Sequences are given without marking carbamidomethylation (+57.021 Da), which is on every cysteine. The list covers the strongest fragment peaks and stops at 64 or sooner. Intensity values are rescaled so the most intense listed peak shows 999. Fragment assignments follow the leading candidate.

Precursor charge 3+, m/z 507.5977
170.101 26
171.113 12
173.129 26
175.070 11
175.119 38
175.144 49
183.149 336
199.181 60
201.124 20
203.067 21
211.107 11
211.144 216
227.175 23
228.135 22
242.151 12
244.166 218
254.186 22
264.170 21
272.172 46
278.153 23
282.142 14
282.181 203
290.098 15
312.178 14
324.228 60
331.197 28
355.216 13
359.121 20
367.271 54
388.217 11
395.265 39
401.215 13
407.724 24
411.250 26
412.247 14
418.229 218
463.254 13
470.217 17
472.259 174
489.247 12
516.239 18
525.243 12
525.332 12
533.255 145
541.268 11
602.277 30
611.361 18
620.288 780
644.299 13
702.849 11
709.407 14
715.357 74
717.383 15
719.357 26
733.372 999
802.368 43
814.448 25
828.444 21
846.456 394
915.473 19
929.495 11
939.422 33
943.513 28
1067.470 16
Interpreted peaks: y1 +R 175.119; y2 +P 272.172; y3 +E 401.215; y4 +D 516.239; y5 +Q 644.299; y7 +SA 802.368; y8 +H 939.422; y8²⁺ 470.217; y9 +Q 1067.470; b2 +VQ 228.135; y9-H2O²⁺ 525.243; y12-NH3²⁺ 702.849; b2-NH3 211.107
Best hit: VQLLQHSAQDEPR - fairly confident, 90%
Modifications: none
Formula: C64H105N21O22
Calculated monoisotopic mass: 1519.7743 Da
Error: -2.0 ppm
Matched intensity: 6%
Bonds covered: 9 of 12
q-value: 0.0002
Residues whose order the peaks leave open: V1-Q2, S7-A8

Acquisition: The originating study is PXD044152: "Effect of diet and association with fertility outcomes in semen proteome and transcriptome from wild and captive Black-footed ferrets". Derived from Mustela nigripes. Experimental condition: material: semen (pooled by diet group); method: C18 nanoLC 60 min, Orbitrap Exploris 480, data-dependent acquisition. The enzyme used for digestion was trypsin.